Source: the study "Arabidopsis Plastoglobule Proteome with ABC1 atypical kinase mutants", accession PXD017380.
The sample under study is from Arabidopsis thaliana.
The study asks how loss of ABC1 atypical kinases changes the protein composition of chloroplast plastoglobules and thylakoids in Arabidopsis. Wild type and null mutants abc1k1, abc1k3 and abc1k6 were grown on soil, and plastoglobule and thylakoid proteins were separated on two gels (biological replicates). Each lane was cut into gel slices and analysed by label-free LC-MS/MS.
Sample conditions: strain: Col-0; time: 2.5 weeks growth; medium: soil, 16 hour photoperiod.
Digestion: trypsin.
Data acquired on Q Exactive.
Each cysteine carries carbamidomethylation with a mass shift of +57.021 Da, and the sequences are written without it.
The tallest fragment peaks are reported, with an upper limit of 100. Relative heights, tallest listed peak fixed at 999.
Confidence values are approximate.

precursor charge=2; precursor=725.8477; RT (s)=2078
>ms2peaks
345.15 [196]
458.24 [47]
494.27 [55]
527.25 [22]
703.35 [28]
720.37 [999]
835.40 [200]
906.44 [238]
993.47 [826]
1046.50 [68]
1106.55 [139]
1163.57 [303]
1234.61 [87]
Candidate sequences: {"DTAGLSADPETFAR": "confident"}
Molecular formula: C61H95N17O24
Peptide ends: one end was not made by the enzyme
Order not fixed by the main ion series: D1-T2, P9-E10, T11-R14
Peak assignments:
y6: 720.37
y9: 993.47
y11: 1163.57
y8: 906.44
y7: 835.40
y10: 1106.55
y12: 1234.61
y4: 494.27
y6-NH3: 703.35
b6-H2O: 527.25